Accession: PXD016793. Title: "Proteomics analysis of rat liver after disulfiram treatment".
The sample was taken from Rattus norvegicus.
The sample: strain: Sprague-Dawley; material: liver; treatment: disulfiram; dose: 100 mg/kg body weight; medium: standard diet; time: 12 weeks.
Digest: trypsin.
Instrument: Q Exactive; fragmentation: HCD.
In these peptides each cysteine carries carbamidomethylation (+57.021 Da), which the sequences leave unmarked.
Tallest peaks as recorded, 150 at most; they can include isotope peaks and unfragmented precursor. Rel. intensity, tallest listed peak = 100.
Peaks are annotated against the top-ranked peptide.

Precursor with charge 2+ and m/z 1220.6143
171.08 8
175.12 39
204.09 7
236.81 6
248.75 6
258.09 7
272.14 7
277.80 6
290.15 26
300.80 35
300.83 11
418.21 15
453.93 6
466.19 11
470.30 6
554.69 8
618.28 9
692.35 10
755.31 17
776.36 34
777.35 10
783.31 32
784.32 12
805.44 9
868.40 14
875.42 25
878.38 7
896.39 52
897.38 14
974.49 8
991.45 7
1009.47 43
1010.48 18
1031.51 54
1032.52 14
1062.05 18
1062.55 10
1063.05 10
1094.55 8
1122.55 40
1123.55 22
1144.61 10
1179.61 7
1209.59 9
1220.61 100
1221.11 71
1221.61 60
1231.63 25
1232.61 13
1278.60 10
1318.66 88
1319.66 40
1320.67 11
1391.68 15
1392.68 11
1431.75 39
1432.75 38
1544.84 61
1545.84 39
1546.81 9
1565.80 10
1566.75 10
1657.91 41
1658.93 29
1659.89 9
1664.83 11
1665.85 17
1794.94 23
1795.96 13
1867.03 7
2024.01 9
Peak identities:
y1 +R 175.12
y2 +N[+0.9840] 290.15
y3 +Q 418.21
y5 +AE 618.28
y7 +GT 776.36
y8 +V 875.42
y9 +V 974.49
y10 +G 1031.51
y11 +I 1144.61
y12 +S 1231.63
y13 +S 1318.66
y14 +I 1431.75
y15 +L 1544.84
y16 +L 1657.91
y17 +H 1794.94
y20++ +PCA 1062.05
b7 783.31
b8 +L 896.39
b9 +L 1009.47
b10 +I 1122.55
b11 +S 1209.59
b15 1565.80
y2-H2O 272.14
b2-H2O 171.08
b8-H2O 878.38
b12-H2O 1278.60
b13-H2O 1391.68
a7 755.31
a8 868.40
precursor++ 1220.61
int. PC 258.09
int. PCAH 466.19
int. PCAHLL 692.35
b7 13C 784.32
b9 13C 1010.48
y20++ 13C 1062.55
y20++ 13C2 1063.05
b10 13C 1123.55
precursor++ 13C 1221.11
precursor++ 13C2 1221.61
y13 13C 1319.66
y13 13C2 1320.67
b13-H2O 13C 1392.68
y14 13C 1432.75
y15 13C 1545.84
y16 13C 1658.93
Best candidate: STEPCAHLLISSIGVVGTAEQN[+0.9840]R 0.98
Modified residues: deamidation on N22 | Matched intensity: 83% | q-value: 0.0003 | From protein: D-dopachrome decarboxylase (Ddt, P80254) | Taxon: Rattus norvegicus | Order not fixed by the main ion series: S1-E3, P4-A6, G17-T18, A19-E20